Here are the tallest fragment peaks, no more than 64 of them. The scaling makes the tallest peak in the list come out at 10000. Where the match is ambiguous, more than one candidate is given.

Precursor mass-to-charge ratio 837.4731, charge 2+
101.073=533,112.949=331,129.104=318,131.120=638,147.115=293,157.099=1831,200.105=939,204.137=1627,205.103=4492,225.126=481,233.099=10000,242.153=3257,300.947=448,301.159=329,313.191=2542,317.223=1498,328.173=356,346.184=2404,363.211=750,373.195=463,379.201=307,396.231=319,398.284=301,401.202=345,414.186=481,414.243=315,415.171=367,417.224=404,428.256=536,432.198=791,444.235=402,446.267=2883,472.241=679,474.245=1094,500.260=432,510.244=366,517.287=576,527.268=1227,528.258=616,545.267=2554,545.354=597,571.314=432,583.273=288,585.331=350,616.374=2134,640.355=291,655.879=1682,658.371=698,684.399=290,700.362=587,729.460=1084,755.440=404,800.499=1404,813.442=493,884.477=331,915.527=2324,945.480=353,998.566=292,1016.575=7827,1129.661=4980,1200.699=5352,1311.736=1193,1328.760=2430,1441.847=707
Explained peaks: 147.115 -> y1 +K, 204.137 -> y2 +G, 317.223 -> y3 +L, 446.267 -> y4 +E, 616.374 -> y6 +AV, 729.460 -> y7 +L, 800.499 -> y8 +A, 915.527 -> y9 +D, 1016.575 -> y10 +T, 1129.661 -> y11 +I, 1200.699 -> y12 +A, 1328.760 -> y13 +Q, 1441.847 -> y14 +I, 233.099 -> b2 +TM, 346.184 -> b3 +I, 474.245 -> b4 +Q, 658.371 -> b6 +AI, 945.480 -> b9 +TDA, 129.104 -> y1-H2O, 428.256 -> y4-H2O, 998.566 -> y10-H2O, 1311.736 -> y13-NH3, 655.879 -> y13-H2O(2+), 328.173 -> b3-H2O, 527.268 -> b5-H2O, 528.258 -> b5-NH3, 640.355 -> b6-H2O, 205.103 -> a2, 200.105 -> internal QA, 242.153 -> internal IQ, 313.191 -> internal IQA, 373.195 -> internal MIQ, 414.243 -> internal QAIT, 444.235 -> internal MIQA, 101.073 -> imm(Q)
ID: TMIQAITDALAVELGK [high]
PTMs: none | Formula: C73H128N18O24S | Theoretical neutral mass: 1672.9070 Da | Precursor error: +14.7 ppm | Intensity explained: 81% | Protein: Alpha-ketoacid dehydrogenase subunit beta (CKN69_11245, A0A2R8A1G3) | Protein positions: 5-20 | Species: Carnobacterium divergens | Measured neutral mass: 1672.932 Da

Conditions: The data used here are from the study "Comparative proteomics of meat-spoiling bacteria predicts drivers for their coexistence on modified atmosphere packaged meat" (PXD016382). Recorded for this sample: material: bacterial cells; medium: meat simulation medium; time: exponential growth phase. The sample was digested using trypsin. Acquisition details: instrument Q Exactive HF-X, fragmentation HCD.